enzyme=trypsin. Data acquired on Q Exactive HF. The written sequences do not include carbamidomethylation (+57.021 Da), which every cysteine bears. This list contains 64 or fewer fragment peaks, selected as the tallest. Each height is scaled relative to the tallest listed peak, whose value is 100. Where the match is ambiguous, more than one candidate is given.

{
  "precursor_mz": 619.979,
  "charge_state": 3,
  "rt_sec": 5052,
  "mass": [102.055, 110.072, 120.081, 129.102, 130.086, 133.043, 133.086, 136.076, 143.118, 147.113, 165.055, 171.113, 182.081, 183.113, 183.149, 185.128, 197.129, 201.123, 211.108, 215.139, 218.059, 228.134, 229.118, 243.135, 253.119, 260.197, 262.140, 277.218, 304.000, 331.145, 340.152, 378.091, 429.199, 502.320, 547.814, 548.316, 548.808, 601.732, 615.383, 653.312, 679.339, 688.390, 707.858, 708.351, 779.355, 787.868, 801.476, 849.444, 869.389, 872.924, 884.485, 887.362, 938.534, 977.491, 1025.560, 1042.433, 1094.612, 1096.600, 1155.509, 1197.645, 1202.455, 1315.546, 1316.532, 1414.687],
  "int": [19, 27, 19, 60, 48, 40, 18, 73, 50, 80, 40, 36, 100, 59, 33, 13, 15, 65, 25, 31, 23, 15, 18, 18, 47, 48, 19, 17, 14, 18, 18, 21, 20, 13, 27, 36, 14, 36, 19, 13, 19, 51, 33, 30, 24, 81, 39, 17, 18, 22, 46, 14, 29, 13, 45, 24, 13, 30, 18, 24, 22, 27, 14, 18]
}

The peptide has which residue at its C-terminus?
Lysine [K].

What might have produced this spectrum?
IGICGCTASHLGEEIIK [very high]

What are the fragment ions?
102.055 = E immonium, 110.072 = H immonium, 129.102 = y1-H2O, 130.086 = y1-NH3, 133.043 = C(cam) immonium, 143.118 = a2, 147.113 = y1, 171.113 = b2, 260.197 = y2, 331.145 = GIC internal, 378.091 = CGC internal, 429.199 = LGEE internal, 502.320 = y4, 548.808 = y10++, 679.339 = y12++, 688.390 = y6, 707.858 = y13++, 779.355 = y14-NH3++, 787.868 = y14++, 801.476 = y7, 872.924 = y16++, 938.534 = y8, 1025.560 = y9, 1096.600 = y10, 1197.645 = y11, 1414.687 = y13

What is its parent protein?
tRNA-2-methylthio-N(6)-dimethylallyladenosine synthase (miaB, A0AAI8MQ55), residues 74 to 90.

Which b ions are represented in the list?
b2.